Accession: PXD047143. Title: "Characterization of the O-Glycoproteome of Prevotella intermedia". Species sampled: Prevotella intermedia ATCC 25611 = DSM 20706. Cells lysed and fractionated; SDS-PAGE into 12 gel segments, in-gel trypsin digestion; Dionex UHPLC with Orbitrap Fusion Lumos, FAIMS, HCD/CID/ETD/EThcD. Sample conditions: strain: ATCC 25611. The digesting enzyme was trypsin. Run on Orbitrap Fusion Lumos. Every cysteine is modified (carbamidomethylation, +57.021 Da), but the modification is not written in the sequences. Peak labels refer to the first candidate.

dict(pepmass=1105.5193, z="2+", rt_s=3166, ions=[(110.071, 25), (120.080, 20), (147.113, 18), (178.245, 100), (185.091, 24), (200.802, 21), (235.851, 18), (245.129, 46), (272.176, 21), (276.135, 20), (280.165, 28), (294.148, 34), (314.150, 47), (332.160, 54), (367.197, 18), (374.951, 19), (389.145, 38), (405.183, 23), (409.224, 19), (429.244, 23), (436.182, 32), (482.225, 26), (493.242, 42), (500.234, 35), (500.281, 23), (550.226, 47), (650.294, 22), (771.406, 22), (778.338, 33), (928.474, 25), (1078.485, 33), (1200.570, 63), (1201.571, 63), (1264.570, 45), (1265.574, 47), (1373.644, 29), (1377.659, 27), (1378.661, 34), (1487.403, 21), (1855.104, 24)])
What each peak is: 147.113 (y1); 294.148 (y2); 493.242 (y4); 1078.485 (y10); 1264.570 (y11); 1377.659 (y12); 245.129 (b2); 332.160 (b3); 276.135 (y2-H2O); 405.183 (y3-NH3); 429.244 (y4-CH4SO); 500.281 (y5-CH4SO); 1200.570 (y11-CH4SO); 314.150 (b3-H2O); 1201.571 (b10-H2O); 389.145 (SDW internal); 500.234 (PSISD internal); 120.080 (imm. F); 1265.574 (y11 isotope); 1378.661 (y12 isotope)
Best match: FPSISDWIWSNQANAAQM[+15.9949]K
Confidence in the match: 0.90
Observed mass: 2209.024 Da
Residues the ladder does not order: F1-P2, I4-W7, S10-A15, A16-Q17